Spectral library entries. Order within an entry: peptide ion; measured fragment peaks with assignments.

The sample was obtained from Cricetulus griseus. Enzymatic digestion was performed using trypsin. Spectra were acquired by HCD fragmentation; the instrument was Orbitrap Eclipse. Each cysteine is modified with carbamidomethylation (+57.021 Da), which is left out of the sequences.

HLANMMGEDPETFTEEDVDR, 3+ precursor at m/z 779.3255
171.149 134
175.119 279 y1
199.107 158 internal PE-CO
218.150 107
221.129 163
223.154 108 a2
227.102 324 internal PE
235.108 106
251.151 203 b2
302.098 164 internal GED
305.183 110
310.139 208 internal PET-H2O
328.150 133 internal PET
364.148 154
389.211 164 y3
436.229 141 b4
504.240 180 y4
517.262 150
567.270 349 b5
633.280 364 y5
660.290 316 y11-H2O++
669.298 343 y11++
698.310 373 b6
715.393 104
755.330 158 b7
762.321 463 y6
770.385 104
863.370 833 y7
884.377 275 b8
981.563 148
999.398 999 b9
1010.439 509 y8
1080.608 135
1093.486 104 y9-H2O
1111.484 521 y9
1225.489 182 b11
1240.523 158 y10
1308.534 173 b12-H2O
1319.597 107
1337.581 287 y11
Posterior probability: 0.99

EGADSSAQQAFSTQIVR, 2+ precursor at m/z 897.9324
175.118 267 y1
187.072 88 b2
274.186 184 y2
309.121 53
355.124 222 b4-H2O
373.137 86 b4
387.273 139 y3
414.166 53
424.149 86
442.155 247 b5-H2O
460.171 77 b5
493.167 176
511.174 125
515.326 186 y4
529.192 62 b6-H2O
582.214 155
600.220 134 b7-H2O
616.379 217 y5
618.245 84 b7
703.408 719 y6
728.297 76 b8-H2O
746.295 119 b8
833.457 55 y7-NH3
850.476 837 y7
856.353 88 b9-H2O
874.361 87 b9
889.431 58 prec-NH3++
921.513 954 y8
927.374 109 b10-H2O
945.385 90 b10
1032.556 99 y9-NH3
1049.572 999 y9
1160.601 182 y10-NH3
1177.629 784 y10
1231.660 68 y11-NH3
1248.665 533 y11
1318.699 70
1335.700 391 y12
1422.740 209 y13
1537.794 67
Posterior probability: 0.99